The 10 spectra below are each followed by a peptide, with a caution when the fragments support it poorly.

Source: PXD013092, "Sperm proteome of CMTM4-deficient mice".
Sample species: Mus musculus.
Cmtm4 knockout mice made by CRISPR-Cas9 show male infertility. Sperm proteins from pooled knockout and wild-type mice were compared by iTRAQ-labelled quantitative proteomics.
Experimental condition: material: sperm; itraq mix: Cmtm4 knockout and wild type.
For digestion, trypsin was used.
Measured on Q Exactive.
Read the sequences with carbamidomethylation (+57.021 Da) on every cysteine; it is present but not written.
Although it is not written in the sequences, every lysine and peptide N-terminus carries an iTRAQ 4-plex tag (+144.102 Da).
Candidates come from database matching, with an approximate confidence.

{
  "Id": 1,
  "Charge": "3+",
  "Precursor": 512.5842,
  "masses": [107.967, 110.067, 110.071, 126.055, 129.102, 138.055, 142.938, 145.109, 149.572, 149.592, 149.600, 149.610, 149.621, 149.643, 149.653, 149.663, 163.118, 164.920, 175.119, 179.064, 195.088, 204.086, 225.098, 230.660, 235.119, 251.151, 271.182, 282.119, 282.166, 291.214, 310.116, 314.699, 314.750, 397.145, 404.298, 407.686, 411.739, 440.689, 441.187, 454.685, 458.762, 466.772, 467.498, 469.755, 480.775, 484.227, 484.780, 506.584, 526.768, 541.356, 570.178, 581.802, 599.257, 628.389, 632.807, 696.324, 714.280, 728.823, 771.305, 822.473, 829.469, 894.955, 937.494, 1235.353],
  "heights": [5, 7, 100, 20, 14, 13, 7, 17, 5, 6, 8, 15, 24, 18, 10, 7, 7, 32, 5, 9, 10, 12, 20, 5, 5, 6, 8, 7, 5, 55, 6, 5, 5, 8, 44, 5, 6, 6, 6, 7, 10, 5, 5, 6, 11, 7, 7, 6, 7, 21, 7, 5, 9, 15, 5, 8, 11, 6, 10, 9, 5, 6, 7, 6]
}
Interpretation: HSDDN(deam)GHSHLK
Posterior probability: 99%
Alternative assignments: none
Interpreted peaks:
- 110.071: immonium H
- 145.109: intact tag
- 195.088: internal-GH
- 225.098: internal-HS
- 251.151: internal-HL
- 271.182: y_3++
- 282.119: internal-GHS
- 282.166: b_1
- 291.214: y_1
- 310.116: internal-N(deam)GH
- 314.699: y_4++
- 397.145: internal-N(deam)GHS
- 404.298: y_2
- 411.739: y_6++
- 454.685: b_7++
- 484.227: b_3
- 506.584: p-H2O+++
- 526.768: y_8++
- 541.356: y_3
- 599.257: b_4
- 628.389: y_4
- 714.280: b_5
- 771.305: b_6
- 822.473: y_6
- 937.494: y_7

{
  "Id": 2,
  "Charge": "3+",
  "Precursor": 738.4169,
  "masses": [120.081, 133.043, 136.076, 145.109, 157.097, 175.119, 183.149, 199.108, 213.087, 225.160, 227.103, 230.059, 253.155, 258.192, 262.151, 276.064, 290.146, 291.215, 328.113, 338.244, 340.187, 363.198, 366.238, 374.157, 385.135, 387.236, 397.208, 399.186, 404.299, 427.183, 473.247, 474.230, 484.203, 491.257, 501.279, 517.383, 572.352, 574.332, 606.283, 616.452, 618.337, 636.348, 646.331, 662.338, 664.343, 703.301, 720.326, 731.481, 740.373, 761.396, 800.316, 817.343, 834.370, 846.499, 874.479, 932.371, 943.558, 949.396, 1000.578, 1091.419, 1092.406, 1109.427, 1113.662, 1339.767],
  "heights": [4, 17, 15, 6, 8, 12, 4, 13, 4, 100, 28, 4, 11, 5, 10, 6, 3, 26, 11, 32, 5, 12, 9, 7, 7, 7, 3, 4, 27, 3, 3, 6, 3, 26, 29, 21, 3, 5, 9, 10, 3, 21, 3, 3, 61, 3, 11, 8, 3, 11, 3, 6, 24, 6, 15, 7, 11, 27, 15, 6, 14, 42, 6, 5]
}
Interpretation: LENYPIPELGPN(deam)DVLLK
Posterior probability: 99%
Alternative assignments: none
Interpreted peaks:
- 136.076: immonium Y
- 145.109: intact tag
- 258.192: b_1
- 291.215: y_1
- 328.113: internal-PN(deam)D
- 340.187: internal-IPE
- 385.135: internal-GPN(deam)D
- 387.236: b_2
- 397.208: internal-PELG
- 404.299: y_2
- 427.183: internal-PN(deam)DV
- 501.279: b_3
- 517.383: y_3
- 616.452: y_4
- 636.348: a_4
- 646.331: b_4-H2O
- 664.343: b_4
- 731.481: y_5
- 761.396: b_5
- 846.499: y_6
- 874.479: b_6
- 943.558: y_7
- 1000.578: y_8
- 1113.662: y_9
- 1339.767: y_11

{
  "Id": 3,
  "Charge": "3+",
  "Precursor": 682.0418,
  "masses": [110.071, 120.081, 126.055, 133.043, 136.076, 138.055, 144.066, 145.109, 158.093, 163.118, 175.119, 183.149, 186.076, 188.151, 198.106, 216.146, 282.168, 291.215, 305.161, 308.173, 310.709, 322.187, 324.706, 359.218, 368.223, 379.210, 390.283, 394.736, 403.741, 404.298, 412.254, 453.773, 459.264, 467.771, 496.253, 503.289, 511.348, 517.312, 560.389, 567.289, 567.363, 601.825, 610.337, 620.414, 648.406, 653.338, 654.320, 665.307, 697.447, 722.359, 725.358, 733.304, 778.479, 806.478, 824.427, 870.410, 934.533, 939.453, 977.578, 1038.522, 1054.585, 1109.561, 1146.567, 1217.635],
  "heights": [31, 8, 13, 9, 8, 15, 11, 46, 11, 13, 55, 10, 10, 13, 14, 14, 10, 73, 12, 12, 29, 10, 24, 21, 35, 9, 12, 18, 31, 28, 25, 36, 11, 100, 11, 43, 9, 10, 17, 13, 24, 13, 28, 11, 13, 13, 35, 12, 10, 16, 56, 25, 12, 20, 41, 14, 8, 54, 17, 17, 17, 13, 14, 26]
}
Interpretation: RPLHSAQAVDVASASSFR with an M+1 precursor
Posterior probability: 90%
Alternative assignments: none
Interpreted peaks:
- 110.071: immonium H
- 120.081: immonium F
- 145.109: intact tag
- 158.093: y_1-NH3
- 175.119: y_1
- 305.161: y_2-NH3
- 322.187: y_2
- 324.706: b_4++
- 359.218: b_5-H2O++
- 368.223: b_5++
- 394.736: b_6-H2O++
- 403.741: b_6++
- 467.771: b_7++
- 496.253: y_4
- 503.289: b_8++
- 511.348: b_3
- 567.289: y_5
- 601.825: b_10-NH3++
- 610.337: b_10++
- 620.414: a_4
- 648.406: b_4
- 654.320: y_6
- 725.358: y_7
- 778.479: a_6
- 806.478: b_6
- 824.427: y_8
- 934.533: b_7
- 939.453: y_9
- 1038.522: y_10
- 1109.561: y_11

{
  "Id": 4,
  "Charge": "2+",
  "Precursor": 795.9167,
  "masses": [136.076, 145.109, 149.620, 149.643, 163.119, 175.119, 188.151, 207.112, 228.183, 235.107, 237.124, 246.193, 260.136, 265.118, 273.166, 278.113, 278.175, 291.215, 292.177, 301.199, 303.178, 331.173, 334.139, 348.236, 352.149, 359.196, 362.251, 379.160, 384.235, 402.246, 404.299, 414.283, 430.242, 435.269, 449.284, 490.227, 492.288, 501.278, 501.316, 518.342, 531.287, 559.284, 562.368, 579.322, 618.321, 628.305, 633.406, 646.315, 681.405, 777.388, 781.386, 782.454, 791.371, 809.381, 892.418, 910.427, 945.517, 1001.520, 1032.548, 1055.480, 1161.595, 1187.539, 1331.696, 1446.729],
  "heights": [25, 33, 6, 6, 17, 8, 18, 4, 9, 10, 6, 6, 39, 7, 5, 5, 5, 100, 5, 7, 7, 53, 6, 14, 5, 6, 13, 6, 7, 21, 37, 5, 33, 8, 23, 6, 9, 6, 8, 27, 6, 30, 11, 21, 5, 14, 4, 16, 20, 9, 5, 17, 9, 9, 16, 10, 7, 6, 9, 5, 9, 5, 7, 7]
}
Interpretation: N(deam)AVESYTYNIK
Posterior probability: 99%
Alternative assignments: none
Interpreted peaks:
- 136.076: immonium Y
- 145.109: intact tag
- 237.124: internal-YT-CO
- 260.136: b_1
- 265.118: internal-YT
- 278.113: internal-YN
- 291.215: y_1
- 303.178: a_2
- 331.173: b_2
- 334.139: internal-SYT-H2O
- 352.149: internal-SYT
- 379.160: internal-TYN
- 402.246: a_3
- 404.299: y_2
- 430.242: b_3
- 501.316: y_3-NH3
- 518.342: y_3
- 531.287: a_4
- 559.284: b_4
- 618.321: a_5
- 628.305: b_5-H2O
- 646.315: b_5
- 681.405: y_4
- 781.386: a_6
- 782.454: y_5
- 791.371: b_6-H2O
- 809.381: b_6
- 892.418: b_7-H2O
- 910.427: b_7
- 945.517: y_6
- 1032.548: y_7
- 1055.480: b_8-H2O
- 1161.595: y_8
- 1187.539: b_9
- 1331.696: y_10

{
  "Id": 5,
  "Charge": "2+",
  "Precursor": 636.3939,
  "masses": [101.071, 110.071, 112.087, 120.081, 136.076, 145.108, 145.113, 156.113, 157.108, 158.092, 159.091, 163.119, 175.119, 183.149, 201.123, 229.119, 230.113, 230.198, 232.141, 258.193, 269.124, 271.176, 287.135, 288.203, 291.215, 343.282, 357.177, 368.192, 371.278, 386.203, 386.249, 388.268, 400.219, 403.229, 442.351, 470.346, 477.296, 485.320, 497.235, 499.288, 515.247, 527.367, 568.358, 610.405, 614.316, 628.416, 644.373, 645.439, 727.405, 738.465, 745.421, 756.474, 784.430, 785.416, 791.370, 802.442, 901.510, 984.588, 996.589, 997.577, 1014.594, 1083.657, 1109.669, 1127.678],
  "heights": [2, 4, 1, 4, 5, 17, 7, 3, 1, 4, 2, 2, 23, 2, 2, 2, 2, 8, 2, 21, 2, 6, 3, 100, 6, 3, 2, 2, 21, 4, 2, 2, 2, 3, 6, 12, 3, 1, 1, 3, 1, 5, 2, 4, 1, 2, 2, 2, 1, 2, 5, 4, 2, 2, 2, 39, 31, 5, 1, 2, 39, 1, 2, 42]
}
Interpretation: LLVGTQIDLR
Posterior probability: 99%
Alternative assignments: none
Interpreted peaks:
- 101.071: immonium Q
- 112.087: immonium R-NH3
- 145.108: intact tag
- 157.108: y_1-H2O
- 158.092: y_1-NH3
- 175.119: y_1
- 201.123: internal-ID-CO
- 229.119: internal-ID
- 230.113: internal-TQ
- 230.198: a_1
- 258.193: b_1
- 269.124: internal-GTQ-H2O
- 271.176: y_2-NH3
- 287.135: internal-GTQ
- 288.203: y_2
- 343.282: a_2
- 357.177: internal-QID
- 371.278: b_2
- 386.203: y_3-NH3
- 400.219: internal-GTQI
- 403.229: y_3
- 442.351: a_3
- 470.346: b_3
- 499.288: y_4-NH3
- 527.367: b_4
- 610.405: b_5-H2O
- 628.416: b_5
- 644.373: y_5
- 727.405: y_6-H2O
- 738.465: b_6-H2O
- 745.421: y_6
- 756.474: b_6
- 784.430: y_7-H2O
- 785.416: y_7-NH3
- 802.442: y_7
- 901.510: y_8
- 984.588: b_8
- 996.589: y_9-H2O
- 997.577: y_9-NH3
- 1014.594: y_9

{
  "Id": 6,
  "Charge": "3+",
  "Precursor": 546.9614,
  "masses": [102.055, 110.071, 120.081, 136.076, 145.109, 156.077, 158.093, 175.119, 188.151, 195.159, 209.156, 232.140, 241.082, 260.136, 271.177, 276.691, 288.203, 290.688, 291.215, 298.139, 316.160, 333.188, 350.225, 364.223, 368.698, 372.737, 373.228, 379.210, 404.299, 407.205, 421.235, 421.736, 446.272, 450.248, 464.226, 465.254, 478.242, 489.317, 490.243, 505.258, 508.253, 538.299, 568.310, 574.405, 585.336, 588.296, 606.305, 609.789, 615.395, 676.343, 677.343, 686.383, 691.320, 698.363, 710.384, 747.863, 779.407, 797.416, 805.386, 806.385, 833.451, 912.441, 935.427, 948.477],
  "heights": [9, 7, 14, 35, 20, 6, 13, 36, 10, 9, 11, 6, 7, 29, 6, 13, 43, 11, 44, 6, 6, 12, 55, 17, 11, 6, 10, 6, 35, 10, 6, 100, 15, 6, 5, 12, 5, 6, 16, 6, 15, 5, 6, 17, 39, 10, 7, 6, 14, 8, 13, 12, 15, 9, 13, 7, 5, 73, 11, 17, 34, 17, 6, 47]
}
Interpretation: KYFN(deam)SYTLTGR
Posterior probability: 99%
Alternative assignments: none
Interpreted peaks:
- 120.081: immonium F
- 136.076: immonium Y
- 145.109: intact tag
- 158.093: y_1-NH3
- 175.119: y_1
- 209.156: b_1++
- 232.140: y_2
- 290.688: b_2++
- 316.160: y_3-NH3
- 333.188: y_3
- 364.223: b_3++
- 421.736: b_4++
- 446.272: y_4
- 465.254: b_5++
- 588.296: b_7-H2O++
- 710.384: y_6
- 779.407: y_7-H2O
- 797.416: y_7
- 912.441: y_8

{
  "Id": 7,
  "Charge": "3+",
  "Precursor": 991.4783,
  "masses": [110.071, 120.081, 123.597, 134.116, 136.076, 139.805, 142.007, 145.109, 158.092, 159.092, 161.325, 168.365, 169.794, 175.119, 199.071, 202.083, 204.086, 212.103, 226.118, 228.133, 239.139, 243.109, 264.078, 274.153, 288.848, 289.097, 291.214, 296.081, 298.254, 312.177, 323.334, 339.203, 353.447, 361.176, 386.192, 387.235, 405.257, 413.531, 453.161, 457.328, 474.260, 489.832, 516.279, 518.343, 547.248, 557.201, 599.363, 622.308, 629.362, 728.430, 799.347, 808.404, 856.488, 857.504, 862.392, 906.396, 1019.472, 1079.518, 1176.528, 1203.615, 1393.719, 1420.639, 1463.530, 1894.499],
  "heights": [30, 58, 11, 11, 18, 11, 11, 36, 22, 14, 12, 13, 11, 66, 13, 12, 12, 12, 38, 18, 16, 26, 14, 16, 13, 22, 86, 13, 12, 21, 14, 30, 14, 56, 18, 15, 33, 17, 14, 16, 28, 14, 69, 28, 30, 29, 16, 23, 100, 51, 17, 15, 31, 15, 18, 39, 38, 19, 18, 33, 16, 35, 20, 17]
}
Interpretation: ELELVQNAFFTDPNDQSAWFYHR with an M+1 precursor
Posterior probability: 98%
Alternative assignments: none
Interpreted peaks:
- 110.071: immonium H
- 120.081: immonium F
- 136.076: immonium Y
- 145.109: intact tag
- 158.092: y_1-NH3
- 159.092: immonium W
- 175.119: y_1
- 274.153: b_1
- 312.177: y_2
- 387.235: b_2
- 516.279: b_3
- 622.308: y_4
- 629.362: b_4
- 728.430: b_5
- 856.488: b_6
- 862.392: y_6-NH3
- 1420.639: y_11

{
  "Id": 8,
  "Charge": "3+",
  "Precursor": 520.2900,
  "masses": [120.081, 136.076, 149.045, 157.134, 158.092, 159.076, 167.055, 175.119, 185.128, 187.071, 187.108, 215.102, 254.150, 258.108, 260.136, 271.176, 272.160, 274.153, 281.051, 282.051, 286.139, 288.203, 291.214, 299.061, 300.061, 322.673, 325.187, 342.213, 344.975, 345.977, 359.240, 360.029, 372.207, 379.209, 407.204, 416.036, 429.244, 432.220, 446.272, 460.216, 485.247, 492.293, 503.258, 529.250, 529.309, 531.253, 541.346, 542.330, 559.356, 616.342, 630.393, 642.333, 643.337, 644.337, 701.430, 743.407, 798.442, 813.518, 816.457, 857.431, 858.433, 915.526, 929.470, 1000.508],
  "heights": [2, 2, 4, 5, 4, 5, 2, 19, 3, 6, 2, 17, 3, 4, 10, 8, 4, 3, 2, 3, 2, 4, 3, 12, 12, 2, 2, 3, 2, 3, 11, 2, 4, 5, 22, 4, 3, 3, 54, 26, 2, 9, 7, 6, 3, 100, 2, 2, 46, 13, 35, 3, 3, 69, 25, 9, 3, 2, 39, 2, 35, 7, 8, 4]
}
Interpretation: T(fo)GEAIVDAALSALR
Posterior probability: 90%
Alternative assignments: none
Interpreted peaks:
- 157.134: internal-AI-CO
- 158.092: y_1-NH3
- 159.076: internal-SA
- 175.119: y_1
- 185.128: internal-AI
- 187.071: internal-GE
- 187.108: internal-VD-CO
- 215.102: internal-VD
- 254.150: internal-ALS-H2O
- 258.108: internal-GEA
- 271.176: y_2-NH3
- 272.160: internal-ALS
- 274.153: b_1
- 286.139: internal-VDA
- 288.203: y_2
- 342.213: y_3-NH3
- 359.240: y_3
- 429.244: y_4-NH3
- 432.220: a_3
- 446.272: y_4
- 460.216: b_3
- 503.258: a_4
- 531.253: b_4
- 541.346: y_5-H2O
- 542.330: y_5-NH3
- 559.356: y_5
- 616.342: a_5
- 630.393: y_6
- 644.337: b_5
- 701.430: y_7
- 743.407: b_6
- 798.442: y_8-H2O
- 816.457: y_8
- 858.433: b_7
- 915.526: y_9
- 929.470: b_8
- 1000.508: b_9

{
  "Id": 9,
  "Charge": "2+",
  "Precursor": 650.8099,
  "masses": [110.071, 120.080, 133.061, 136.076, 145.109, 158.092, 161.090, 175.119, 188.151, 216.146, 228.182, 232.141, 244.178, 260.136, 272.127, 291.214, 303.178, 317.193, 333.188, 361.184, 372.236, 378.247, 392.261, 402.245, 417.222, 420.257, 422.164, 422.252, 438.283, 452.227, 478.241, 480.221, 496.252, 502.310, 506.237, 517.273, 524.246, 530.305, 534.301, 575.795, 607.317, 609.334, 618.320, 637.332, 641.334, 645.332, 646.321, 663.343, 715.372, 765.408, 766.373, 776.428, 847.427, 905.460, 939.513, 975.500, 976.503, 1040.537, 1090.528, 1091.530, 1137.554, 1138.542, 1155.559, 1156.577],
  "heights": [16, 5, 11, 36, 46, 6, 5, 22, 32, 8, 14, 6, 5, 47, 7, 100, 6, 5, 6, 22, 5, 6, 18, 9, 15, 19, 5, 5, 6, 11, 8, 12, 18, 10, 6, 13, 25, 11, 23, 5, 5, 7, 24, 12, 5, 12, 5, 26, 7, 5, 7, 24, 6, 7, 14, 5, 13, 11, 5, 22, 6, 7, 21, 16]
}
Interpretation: DTGNLYCTGR
Posterior probability: 75%
Alternative assignments: another sequence or form (25%)
Interpreted peaks:
- 136.076: immonium Y
- 145.109: intact tag
- 158.092: y_1-NH3
- 175.119: y_1
- 232.141: y_2
- 260.136: b_1
- 333.188: y_3
- 361.184: b_2
- 645.332: b_5

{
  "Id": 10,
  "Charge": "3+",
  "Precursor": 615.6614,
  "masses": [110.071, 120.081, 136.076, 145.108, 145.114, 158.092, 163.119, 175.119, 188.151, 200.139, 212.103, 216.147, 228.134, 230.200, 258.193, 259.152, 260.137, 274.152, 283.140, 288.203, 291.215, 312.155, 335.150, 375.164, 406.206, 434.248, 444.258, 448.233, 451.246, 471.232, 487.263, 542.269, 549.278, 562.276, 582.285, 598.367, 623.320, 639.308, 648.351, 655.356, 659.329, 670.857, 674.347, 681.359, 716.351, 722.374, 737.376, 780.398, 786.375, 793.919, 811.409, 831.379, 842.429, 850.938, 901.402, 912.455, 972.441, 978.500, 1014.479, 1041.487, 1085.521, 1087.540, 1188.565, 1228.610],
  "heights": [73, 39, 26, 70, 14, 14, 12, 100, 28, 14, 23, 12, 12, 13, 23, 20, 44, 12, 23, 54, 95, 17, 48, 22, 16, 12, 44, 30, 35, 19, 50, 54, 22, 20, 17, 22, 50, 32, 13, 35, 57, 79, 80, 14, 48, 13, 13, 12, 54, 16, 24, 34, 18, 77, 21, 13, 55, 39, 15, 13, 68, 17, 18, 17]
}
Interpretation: NLDIE(-h2o)RPTYTNLNR
Posterior probability: 85%
Alternative assignments: another sequence or form (15%)
Interpreted peaks:
- 136.076: immonium Y
- 145.108: intact tag
- 158.092: y_1-NH3
- 175.119: y_1
- 259.152: b_1
- 434.248: b_6++
- 487.263: b_3
- 623.320: y_10++
- 670.857: y_11-H2O++
- 722.374: b_11++
- 737.376: y_12++
- 780.398: y_6
- 793.919: y_13++
- 978.500: y_8
- 1228.610: y_10-NH3